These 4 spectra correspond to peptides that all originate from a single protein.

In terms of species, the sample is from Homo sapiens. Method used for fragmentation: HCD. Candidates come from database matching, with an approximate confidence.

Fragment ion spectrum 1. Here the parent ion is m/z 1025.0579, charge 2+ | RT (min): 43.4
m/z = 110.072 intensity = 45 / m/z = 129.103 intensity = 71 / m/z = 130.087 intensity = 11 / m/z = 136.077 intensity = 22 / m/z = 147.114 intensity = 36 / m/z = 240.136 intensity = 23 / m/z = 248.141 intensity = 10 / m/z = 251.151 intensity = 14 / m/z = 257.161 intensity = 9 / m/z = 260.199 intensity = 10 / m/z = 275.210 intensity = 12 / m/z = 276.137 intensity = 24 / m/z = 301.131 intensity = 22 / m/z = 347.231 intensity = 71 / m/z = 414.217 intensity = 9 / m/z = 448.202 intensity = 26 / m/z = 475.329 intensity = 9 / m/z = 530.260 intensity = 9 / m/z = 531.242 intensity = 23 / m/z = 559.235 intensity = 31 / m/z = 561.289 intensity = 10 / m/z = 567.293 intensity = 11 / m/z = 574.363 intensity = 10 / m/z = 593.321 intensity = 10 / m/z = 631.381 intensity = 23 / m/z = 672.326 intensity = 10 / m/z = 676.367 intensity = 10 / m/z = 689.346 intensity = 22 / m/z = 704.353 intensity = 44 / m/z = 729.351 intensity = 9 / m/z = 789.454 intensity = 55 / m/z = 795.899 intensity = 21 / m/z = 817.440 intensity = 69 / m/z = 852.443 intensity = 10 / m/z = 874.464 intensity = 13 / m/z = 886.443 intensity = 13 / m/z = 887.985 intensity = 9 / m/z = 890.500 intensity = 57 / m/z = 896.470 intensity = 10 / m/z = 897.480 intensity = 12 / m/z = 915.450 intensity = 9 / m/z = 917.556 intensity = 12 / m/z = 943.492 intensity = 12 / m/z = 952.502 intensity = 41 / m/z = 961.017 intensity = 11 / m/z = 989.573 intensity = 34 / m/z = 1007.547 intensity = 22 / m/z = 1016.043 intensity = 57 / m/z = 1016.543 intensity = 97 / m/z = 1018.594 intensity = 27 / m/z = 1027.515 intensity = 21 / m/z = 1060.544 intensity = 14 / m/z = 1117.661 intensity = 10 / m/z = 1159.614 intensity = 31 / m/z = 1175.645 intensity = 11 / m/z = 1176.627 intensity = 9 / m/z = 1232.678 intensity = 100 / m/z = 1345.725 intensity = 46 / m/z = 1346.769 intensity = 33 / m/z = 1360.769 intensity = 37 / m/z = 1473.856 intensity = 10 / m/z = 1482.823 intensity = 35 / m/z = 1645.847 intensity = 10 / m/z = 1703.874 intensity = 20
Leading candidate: KQFYHLGWVTGTGGGISLK
Est. probability: 99%
Peaks accounted for: 1232.678 -> y13+; 1016.543 -> parent-NH3++; 347.231 -> y3+; 129.103 -> y1-H2O+; 817.440 -> b6+; 890.500 -> y10+; 1016.043 -> parent-H2O++; 789.454 -> y9+; 110.072 -> imm(H); 704.353 -> b5+; 952.502 -> y18-NH3++; 147.114 -> y1+; 1482.823 -> y15+; 989.573 -> y11+; 1159.614 -> b9+; 448.202 -> internal FYH; 276.137 -> internal QF; 631.381 -> y7+; 240.136 -> b2-NH3+; 301.131 -> internal YH; 136.077 -> imm(Y); 251.151 -> internal HL; 1060.544 -> b8+; 886.443 -> b17-H2O++; 874.464 -> b7+; 943.492 -> b18-NH3++; 130.087 -> y1-NH3+; 1175.645 -> y12+; 567.293 -> b4+; 961.017 -> y18++; 260.199 -> y2+; 248.141 -> internal QF-CO; 574.363 -> y6+; 561.289 -> internal FYHL; 257.161 -> b2+; 414.217 -> internal YHL; 887.985 -> y17-H2O++

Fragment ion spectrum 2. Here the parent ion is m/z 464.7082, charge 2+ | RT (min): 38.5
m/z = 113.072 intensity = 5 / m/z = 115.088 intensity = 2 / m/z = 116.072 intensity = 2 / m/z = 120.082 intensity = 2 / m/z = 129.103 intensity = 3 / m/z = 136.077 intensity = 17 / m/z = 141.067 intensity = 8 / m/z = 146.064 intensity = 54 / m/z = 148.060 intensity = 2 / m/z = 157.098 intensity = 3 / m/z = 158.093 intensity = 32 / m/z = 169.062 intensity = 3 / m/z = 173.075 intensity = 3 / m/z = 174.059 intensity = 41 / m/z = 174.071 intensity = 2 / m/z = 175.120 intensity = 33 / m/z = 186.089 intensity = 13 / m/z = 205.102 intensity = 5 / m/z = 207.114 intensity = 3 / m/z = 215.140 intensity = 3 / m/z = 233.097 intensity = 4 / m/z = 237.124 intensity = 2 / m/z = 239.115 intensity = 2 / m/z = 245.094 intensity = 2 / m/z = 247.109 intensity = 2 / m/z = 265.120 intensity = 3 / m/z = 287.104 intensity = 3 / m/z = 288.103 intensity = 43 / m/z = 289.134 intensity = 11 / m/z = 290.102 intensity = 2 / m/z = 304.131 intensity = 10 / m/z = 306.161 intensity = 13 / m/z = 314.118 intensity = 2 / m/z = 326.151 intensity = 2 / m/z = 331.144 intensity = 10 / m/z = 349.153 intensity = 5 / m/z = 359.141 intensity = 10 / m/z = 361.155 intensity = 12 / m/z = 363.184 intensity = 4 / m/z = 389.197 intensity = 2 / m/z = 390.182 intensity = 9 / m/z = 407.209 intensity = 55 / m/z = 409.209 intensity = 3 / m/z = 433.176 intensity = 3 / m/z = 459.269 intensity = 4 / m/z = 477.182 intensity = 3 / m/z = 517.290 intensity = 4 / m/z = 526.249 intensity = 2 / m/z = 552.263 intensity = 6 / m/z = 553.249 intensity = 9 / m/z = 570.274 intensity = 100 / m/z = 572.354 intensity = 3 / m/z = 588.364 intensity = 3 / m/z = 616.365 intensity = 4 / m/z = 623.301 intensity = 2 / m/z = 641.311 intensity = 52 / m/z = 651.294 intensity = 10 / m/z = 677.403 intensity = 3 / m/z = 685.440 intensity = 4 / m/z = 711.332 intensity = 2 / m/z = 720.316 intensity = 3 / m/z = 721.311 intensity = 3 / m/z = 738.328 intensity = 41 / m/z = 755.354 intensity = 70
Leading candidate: (ac)-MNAYTMR
Est. probability: 99%
Peaks accounted for: 570.274 -> y4+; 755.354 -> y6+; 407.209 -> y3+; 146.064 -> a1+; 641.311 -> y5+; 288.103 -> b2+; 738.328 -> y6-NH3+; 174.059 -> b1+; 175.120 -> y1+; 158.093 -> y1-NH3+; 136.077 -> imm(Y); 306.161 -> y2+; 186.089 -> internal NA; 289.134 -> y2-NH3+; 331.144 -> a3+; 359.141 -> b3+; 553.249 -> y4-NH3+; 390.182 -> y3-NH3+; 552.263 -> y4-H2O+; 349.153 -> internal NAY; 205.102 -> internal TM-CO; 233.097 -> internal TM; 265.120 -> internal YT; 247.109 -> internal YT-H2O; 389.197 -> y3-H2O+; 237.124 -> internal YT-CO; 623.301 -> y5-H2O+

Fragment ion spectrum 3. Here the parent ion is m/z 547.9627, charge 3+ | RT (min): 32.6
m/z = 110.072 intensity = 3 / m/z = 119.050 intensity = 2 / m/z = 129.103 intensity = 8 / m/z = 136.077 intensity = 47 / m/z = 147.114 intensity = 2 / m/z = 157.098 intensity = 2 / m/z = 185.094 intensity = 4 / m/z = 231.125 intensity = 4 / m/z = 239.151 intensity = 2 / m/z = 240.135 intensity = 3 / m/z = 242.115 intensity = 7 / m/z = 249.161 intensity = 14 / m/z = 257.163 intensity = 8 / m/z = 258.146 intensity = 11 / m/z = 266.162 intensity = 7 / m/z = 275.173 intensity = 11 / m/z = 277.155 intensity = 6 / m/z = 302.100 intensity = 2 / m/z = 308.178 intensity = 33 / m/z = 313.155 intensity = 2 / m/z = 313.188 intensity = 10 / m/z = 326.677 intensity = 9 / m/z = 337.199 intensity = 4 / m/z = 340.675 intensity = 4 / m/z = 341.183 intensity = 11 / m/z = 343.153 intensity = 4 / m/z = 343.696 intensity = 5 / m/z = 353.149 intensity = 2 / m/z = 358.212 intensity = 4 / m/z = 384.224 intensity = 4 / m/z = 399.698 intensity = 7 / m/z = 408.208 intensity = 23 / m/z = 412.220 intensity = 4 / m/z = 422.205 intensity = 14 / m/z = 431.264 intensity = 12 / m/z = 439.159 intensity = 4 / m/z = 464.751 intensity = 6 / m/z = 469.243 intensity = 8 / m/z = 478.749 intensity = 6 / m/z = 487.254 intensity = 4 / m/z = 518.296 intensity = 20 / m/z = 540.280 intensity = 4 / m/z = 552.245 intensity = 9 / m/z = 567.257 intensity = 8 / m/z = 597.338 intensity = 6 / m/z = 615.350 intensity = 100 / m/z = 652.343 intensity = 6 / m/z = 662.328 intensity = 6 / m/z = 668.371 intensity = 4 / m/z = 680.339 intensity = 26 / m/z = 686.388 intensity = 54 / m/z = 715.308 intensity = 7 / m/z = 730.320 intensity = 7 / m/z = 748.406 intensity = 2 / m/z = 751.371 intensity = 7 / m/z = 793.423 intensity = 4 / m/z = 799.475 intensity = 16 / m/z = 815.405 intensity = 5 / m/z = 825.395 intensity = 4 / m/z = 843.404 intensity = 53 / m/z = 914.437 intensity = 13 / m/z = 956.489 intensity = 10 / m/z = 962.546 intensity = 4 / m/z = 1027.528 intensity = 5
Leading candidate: KHGDEIYIAPSGVQK
Est. probability: 99%
Peaks accounted for: 615.350 -> y6+; 686.388 -> y7+; 843.404 -> b7+; 136.077 -> imm(Y); 308.178 -> y6++; 680.339 -> b6+; 518.296 -> y5+; 799.475 -> y8+; 422.205 -> b7++; 249.161 -> internal IY-CO; 431.264 -> y4+; 275.173 -> y2+; 258.146 -> y2-NH3+; 341.183 -> internal PSGV; 956.489 -> b8+; 567.257 -> b5+; 129.103 -> y1-H2O+; 469.243 -> internal PSGVQ; 257.163 -> y2-H2O+; 266.162 -> b2+; 242.115 -> internal PSG; 597.338 -> y6-H2O+; 652.343 -> a6+; 662.328 -> b6-H2O+; 277.155 -> internal IY; 478.749 -> b8++; 815.405 -> a7+; 343.696 -> y7++; 1027.528 -> b9+; 825.395 -> b7-H2O+; 439.159 -> internal HGDE; 340.675 -> b6++; 668.371 -> y7-H2O+; 185.094 -> internal PS; 110.072 -> imm(H); 302.100 -> internal GDE; 157.098 -> internal GV; 313.155 -> internal APSG; 147.114 -> y1+

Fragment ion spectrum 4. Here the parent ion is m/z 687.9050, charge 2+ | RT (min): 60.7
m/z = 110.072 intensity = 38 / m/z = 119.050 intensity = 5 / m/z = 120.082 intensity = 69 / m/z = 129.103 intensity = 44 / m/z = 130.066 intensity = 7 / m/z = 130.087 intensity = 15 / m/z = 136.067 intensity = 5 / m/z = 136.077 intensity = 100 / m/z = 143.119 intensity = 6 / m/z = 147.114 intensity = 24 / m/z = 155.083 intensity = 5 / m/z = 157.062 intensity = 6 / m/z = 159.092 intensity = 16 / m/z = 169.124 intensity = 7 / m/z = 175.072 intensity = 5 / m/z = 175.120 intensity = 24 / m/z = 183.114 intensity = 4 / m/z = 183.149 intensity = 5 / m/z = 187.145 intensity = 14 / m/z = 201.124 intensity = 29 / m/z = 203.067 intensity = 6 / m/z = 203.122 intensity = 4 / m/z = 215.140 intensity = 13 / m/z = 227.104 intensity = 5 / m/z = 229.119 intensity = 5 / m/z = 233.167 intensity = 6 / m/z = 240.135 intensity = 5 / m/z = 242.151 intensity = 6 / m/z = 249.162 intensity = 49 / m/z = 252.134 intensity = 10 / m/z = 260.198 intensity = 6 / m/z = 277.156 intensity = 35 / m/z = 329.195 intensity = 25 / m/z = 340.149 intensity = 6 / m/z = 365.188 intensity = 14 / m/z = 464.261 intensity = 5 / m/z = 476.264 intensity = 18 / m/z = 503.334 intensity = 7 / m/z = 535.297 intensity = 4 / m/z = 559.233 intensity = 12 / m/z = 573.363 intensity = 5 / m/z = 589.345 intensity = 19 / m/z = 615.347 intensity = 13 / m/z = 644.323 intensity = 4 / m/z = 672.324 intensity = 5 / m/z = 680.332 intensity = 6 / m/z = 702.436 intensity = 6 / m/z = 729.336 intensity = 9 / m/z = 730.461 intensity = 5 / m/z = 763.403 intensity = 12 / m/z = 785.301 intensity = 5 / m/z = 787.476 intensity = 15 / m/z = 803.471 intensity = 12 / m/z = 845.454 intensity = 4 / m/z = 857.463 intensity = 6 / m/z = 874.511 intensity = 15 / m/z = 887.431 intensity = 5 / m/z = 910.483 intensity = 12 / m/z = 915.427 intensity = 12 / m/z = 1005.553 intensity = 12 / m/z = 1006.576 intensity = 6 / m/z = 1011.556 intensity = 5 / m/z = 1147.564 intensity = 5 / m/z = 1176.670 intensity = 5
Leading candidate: KAAVMATLLFPGR
Est. probability: 99%
Peaks accounted for: 120.082 -> imm(F); 329.195 -> y3+; 175.120 -> y1+; 589.345 -> y5+; 476.264 -> y4+; 874.511 -> y8+; 615.347 -> y12-NH3++; 803.471 -> y7+; 1005.553 -> y9+; 702.436 -> y6+; 242.151 -> internal AAV; 183.114 -> b2-NH3+

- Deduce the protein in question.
  Methylthioribulose-1-phosphate dehydratase (APIP, Q96GX9).

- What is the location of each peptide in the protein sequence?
  KQFYHLGWVTGTGGGISLK (33-51), KHGDEIYIAPSGVQK (51-65), MNAYTMR (102-108), KAAVMATLLFPGR (119-131).

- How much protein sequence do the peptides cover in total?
  Together they cover 53 out of 242 residues (22%).